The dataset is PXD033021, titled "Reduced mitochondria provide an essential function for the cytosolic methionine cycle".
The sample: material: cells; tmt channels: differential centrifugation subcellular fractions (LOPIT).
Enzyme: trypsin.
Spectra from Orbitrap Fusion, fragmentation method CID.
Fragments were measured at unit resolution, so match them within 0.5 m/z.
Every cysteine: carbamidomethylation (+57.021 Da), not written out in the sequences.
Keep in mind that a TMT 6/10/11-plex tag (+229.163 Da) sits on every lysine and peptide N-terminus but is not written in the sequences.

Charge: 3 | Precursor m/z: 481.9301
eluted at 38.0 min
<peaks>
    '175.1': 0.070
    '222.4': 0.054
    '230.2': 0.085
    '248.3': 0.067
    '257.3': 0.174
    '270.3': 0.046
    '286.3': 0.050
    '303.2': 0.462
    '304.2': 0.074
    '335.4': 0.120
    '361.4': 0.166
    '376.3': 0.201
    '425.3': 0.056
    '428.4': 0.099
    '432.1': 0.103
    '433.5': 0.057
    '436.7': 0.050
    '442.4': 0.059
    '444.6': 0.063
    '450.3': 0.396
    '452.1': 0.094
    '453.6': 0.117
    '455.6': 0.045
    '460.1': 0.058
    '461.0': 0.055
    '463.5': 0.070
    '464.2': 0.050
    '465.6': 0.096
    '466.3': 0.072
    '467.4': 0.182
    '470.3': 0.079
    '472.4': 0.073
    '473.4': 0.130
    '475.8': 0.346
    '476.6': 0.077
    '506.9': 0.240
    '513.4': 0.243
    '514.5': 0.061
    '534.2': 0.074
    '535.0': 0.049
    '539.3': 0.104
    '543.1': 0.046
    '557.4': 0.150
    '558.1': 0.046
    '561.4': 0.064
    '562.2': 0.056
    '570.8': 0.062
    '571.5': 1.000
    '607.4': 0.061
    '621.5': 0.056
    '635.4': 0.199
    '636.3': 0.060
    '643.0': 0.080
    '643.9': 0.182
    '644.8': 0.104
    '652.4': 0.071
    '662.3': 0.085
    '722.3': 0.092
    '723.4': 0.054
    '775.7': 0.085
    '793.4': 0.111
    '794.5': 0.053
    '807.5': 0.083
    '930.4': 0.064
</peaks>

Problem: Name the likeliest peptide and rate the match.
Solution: GRPELTEEQR (0.99)

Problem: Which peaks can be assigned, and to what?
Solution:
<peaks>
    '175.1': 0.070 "y1"
    '222.4': 0.054 "unassigned"
    '230.2': 0.085 "unassigned"
    '248.3': 0.067 "unassigned"
    '257.3': 0.174 "unassigned"
    '270.3': 0.046 "unassigned"
    '286.3': 0.050 "unassigned"
    '303.2': 0.462 "y2"
    '304.2': 0.074 "unassigned"
    '335.4': 0.120 "b4²⁺"
    '361.4': 0.166 "unassigned"
    '376.3': 0.201 "unassigned"
    '425.3': 0.056 "b2-H2O"
    '428.4': 0.099 "unassigned"
    '432.1': 0.103 "y3"
    '433.5': 0.057 "unassigned"
    '436.7': 0.050 "unassigned"
    '442.4': 0.059 "b6²⁺"
    '444.6': 0.063 "unassigned"
    '450.3': 0.396 "unassigned"
    '452.1': 0.094 "unassigned"
    '453.6': 0.117 "unassigned"
    '455.6': 0.045 "unassigned"
    '460.1': 0.058 "unassigned"
    '461.0': 0.055 "unassigned"
    '463.5': 0.070 "unassigned"
    '464.2': 0.050 "unassigned"
    '465.6': 0.096 "unassigned"
    '466.3': 0.072 "unassigned"
    '467.4': 0.182 "unassigned"
    '470.3': 0.079 "unassigned"
    '472.4': 0.073 "unassigned"
    '473.4': 0.130 "unassigned"
    '475.8': 0.346 "parent-H2O³⁺"
    '476.6': 0.077 "unassigned"
    '506.9': 0.240 "b7²⁺"
    '513.4': 0.243 "unassigned"
    '514.5': 0.061 "unassigned"
    '534.2': 0.074 "unassigned"
    '535.0': 0.049 "unassigned"
    '539.3': 0.104 "unassigned"
    '543.1': 0.046 "unassigned"
    '557.4': 0.150 "unassigned"
    '558.1': 0.046 "unassigned"
    '561.4': 0.064 "y4"
    '562.2': 0.056 "unassigned"
    '570.8': 0.062 "unassigned"
    '571.5': 1.000 "b8²⁺"
    '607.4': 0.061 "unassigned"
    '621.5': 0.056 "unassigned"
    '635.4': 0.199 "b9²⁺"
    '636.3': 0.060 "unassigned"
    '643.0': 0.080 "unassigned"
    '643.9': 0.182 "unassigned"
    '644.8': 0.104 "unassigned"
    '652.4': 0.071 "b4-NH3"
    '662.3': 0.085 "y5"
    '722.3': 0.092 "unassigned"
    '723.4': 0.054 "unassigned"
    '775.7': 0.085 "unassigned"
    '793.4': 0.111 "unassigned"
    '794.5': 0.053 "unassigned"
    '807.5': 0.083 "unassigned"
    '930.4': 0.064 "unassigned"
</peaks>